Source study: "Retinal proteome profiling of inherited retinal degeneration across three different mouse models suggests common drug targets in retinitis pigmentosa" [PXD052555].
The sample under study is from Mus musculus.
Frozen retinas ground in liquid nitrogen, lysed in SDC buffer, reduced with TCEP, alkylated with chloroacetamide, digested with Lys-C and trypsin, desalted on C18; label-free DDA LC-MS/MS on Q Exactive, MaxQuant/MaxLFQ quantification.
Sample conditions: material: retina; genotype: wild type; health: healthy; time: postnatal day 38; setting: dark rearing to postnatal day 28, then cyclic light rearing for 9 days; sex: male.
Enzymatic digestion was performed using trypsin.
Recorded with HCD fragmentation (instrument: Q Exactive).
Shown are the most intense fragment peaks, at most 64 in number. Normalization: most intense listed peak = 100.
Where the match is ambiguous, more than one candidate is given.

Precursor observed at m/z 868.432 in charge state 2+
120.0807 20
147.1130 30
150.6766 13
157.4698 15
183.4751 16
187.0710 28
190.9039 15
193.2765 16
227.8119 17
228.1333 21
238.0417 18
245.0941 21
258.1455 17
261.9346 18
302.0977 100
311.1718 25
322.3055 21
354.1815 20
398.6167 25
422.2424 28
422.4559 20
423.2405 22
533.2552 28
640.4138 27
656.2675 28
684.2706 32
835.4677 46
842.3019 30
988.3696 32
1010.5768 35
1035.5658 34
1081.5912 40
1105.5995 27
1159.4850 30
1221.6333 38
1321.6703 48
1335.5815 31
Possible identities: {"DADLTDAAQTQALFQK": 0.90}
Mods: none
Molecular formula: C74H118N20O28
Theoretical neutral mass: 1734.8424 Da
Backbone bonds with an ion: 7 of 15
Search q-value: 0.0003
From protein: GDP-L-fucose synthase (Gfus, P23591)
Residues: 45-60
Residues the ladder does not order: D1-A2, T5-D6, A7-Q9, T10-L13, F14-Q15
Fragment assignments: 302.0977 b3; 1321.6703 y12; 835.4677 y7; 147.1130 y1; 422.2424 y3; 187.0710 b2; 1105.5995 y10; 120.0807 imm F; 258.1455 y2-NH3